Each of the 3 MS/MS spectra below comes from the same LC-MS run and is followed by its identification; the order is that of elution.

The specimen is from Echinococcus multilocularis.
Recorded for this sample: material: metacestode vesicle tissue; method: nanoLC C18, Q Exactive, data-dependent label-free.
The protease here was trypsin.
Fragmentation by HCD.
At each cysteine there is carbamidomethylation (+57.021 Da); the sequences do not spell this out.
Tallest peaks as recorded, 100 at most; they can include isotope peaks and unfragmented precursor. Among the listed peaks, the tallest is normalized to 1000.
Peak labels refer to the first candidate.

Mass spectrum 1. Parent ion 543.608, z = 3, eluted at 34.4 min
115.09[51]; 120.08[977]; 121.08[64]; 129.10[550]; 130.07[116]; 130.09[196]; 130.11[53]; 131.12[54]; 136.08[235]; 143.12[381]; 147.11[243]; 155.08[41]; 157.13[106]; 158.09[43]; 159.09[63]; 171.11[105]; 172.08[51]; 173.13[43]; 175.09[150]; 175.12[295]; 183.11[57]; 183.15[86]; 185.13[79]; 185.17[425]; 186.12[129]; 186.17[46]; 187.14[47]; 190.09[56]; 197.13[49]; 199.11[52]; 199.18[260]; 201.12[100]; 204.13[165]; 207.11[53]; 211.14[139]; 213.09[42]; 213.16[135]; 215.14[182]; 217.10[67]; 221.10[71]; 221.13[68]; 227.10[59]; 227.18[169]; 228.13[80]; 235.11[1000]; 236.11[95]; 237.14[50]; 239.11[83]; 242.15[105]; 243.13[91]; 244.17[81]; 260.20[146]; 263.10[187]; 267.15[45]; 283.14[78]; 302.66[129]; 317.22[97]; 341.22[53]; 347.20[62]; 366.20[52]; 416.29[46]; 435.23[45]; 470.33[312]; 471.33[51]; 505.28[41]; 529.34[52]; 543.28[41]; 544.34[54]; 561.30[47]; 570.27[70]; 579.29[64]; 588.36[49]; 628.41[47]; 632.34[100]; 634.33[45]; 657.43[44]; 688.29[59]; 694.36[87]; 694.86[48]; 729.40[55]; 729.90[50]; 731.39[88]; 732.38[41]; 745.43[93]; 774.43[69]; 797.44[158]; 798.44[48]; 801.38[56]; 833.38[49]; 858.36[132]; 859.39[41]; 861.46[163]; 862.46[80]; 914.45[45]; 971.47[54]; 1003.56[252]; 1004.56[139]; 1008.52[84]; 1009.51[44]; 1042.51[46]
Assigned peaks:
* 235.11 = a2+
* 120.08 = immonium F
* 129.10 = y1-H2O+
* 470.33 = y4+
* 147.11 = y1+
* 130.09 = y1-NH3+
* 263.10 = b2+
* 797.44 = y7+
* 260.20 = y2+
* 236.11 = a2+ isotope
* 121.08 = immonium F isotope
* 130.11 = y1-H2O+ isotope
* 471.33 = y4+ isotope
* 798.44 = y7+ isotope
* 187.14 = y3++
Likeliest peptide: DFALTHM[Oxidation]PDDPLIK, fairly confident, 90%
Monoisotopic mass: 1627.7916 Da | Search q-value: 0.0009 | Residues whose order the peaks leave open: D1-F2, A3-M7, P8-D10

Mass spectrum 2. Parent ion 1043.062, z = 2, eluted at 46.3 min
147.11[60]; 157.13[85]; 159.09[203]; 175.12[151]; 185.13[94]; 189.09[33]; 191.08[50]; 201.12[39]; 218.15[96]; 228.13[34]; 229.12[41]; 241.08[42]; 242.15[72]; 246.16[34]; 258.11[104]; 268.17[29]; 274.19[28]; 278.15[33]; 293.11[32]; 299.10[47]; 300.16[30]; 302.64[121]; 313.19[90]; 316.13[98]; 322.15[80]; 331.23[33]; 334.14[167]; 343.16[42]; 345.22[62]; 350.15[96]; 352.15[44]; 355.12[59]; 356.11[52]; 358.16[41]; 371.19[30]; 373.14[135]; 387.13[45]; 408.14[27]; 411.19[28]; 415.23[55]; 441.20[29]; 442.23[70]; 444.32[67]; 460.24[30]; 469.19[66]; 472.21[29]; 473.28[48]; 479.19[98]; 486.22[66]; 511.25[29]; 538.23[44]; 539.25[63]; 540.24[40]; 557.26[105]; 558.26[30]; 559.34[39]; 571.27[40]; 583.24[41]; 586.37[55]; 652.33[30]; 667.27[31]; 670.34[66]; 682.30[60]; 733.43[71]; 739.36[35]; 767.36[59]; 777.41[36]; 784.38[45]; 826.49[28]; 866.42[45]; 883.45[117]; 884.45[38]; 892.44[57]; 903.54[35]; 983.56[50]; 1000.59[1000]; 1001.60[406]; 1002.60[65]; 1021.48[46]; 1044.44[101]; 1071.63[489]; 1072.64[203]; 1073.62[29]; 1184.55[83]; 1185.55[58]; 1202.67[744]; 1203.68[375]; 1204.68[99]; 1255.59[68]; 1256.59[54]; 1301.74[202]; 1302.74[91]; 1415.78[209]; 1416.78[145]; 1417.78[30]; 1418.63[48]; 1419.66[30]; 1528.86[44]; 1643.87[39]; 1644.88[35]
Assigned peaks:
* 1000.59 = y9+
* 1202.67 = y11+
* 1071.63 = y10+
* 1001.60 = y9+ isotope
* 1203.68 = y11+ isotope
* 1415.78 = y13+
* 1072.64 = y10+ isotope
* 1301.74 = y12+
* 175.12 = y1+
* 1416.78 = y13+ isotope
* 373.14 = QED internal
* 883.45 = b8+
* 557.26 = b5+
* 1204.68 = y11+ 2nd isotope
* 185.13 = b2+
* 1302.74 = y12+ isotope
* 313.19 = b3+
* 157.13 = a2+
* 242.15 = LQ internal
* 733.43 = y6+
* 442.23 = b4+
* 670.34 = b6+
* 1002.60 = y9+ 2nd isotope
* 539.25 = b5-H2O+
* 345.22 = y3+
* 355.12 = QED-H2O internal
* 767.36 = b7-NH3+
* 586.37 = y5+
* 415.23 = PGLF internal
* 983.56 = y9-NH3+
* 473.28 = y4+
* 784.38 = b7+
* 866.42 = b8-NH3+
* 1528.86 = y14+
* 343.16 = DLN internal
* 229.12 = DL internal
* 358.16 = EDL internal
* 201.12 = DL-CO internal
* 903.54 = y8+
* 228.13 = LN internal
* 1417.78 = y13+ 2nd isotope
* 652.33 = b6-H2O+
* 371.19 = LQE internal
* 558.26 = b5+ isotope
* 268.17 = PGL internal
* 472.21 = EDLN internal
* 274.19 = y2+
Likeliest peptide: ALQEDLNVMAPGLFIQAVR, confident, 99%
Monoisotopic mass: 2084.1088 Da | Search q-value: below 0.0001 | Residues whose order the peaks leave open: A1-L2, G12-L13
Looks chimeric with: STYWEYAYEDSMDLIAK [z=2] - y1+ 147.11, b2+ 189.09, y2+ 218.15, y3+ 331.23, b3+ 352.15, y4+ 444.32, b4+ 538.23, y5+ 559.34, b5+ 667.27, y7+ 777.41, y9+ 1021.48, y10+ 1184.55, y11+ 1255.59

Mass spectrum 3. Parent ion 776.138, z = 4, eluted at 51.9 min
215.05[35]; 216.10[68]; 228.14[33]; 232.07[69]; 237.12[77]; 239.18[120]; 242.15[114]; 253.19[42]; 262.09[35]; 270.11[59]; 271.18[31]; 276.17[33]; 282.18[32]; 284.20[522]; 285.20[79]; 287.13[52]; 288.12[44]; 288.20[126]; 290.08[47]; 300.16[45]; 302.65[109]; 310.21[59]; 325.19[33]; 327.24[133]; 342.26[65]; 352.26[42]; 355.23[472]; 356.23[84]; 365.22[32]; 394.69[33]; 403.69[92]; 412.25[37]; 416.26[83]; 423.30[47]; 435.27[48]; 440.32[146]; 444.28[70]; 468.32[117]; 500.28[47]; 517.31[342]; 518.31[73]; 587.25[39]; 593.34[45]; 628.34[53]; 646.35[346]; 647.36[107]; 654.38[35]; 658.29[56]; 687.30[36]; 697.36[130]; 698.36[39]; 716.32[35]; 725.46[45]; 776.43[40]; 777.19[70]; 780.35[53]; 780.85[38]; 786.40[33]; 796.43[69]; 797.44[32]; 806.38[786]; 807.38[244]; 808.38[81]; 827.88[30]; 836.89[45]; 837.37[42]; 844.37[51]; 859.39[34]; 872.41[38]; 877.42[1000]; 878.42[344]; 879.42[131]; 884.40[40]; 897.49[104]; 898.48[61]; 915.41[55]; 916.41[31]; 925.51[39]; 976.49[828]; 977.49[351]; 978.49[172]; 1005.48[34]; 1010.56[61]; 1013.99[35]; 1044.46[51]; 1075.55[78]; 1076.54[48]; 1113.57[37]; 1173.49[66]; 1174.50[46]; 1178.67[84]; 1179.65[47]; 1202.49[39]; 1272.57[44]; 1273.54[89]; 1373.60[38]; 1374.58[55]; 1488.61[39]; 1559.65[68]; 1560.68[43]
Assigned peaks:
* 877.42 = y7+
* 976.49 = y8+
* 806.38 = y6+
* 284.20 = b3+
* 355.23 = b4+
* 977.49 = y8+ isotope
* 646.35 = y5+
* 878.42 = y7+ isotope
* 517.31 = y4+
* 807.38 = y6+ isotope
* 978.49 = y8+ 2nd isotope
* 440.32 = a5+
* 327.24 = a4+
* 879.42 = y7+ 2nd isotope
* 288.20 = y2+
* 468.32 = b5+
* 242.15 = QL internal
* 647.36 = y5+ isotope
* 403.69 = y6++
* 356.23 = b4+ isotope
* 416.26 = y3+
* 808.38 = y6+ 2nd isotope
* 285.20 = b3+ isotope
* 1075.55 = y9+
* 518.31 = y4+ isotope
* 232.07 = AC internal
* 216.10 = TN internal
* 270.11 = GET-H2O internal
* 628.34 = y5-H2O+
* 287.13 = ATN internal
* 1076.54 = y9+ isotope
* 290.08 = CE internal
* 500.28 = y4-NH3+
* 300.16 = LGE internal
* 288.12 = GET internal
* 262.09 = CE-CO internal
* 654.38 = b7+
* 1013.99 = b19++
* 1005.48 = b19-NH3++
* 394.69 = y6-H2O++
* 271.18 = y2-NH3+
Likeliest peptide: GLLALGETVEEAWHYATNAVVACETQLR, confident, 99%
Monoisotopic mass: 3100.5288 Da | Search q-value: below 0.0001 | Residues whose order the peaks leave open: G1-L3, G6-E7, T8-A19, L27-R28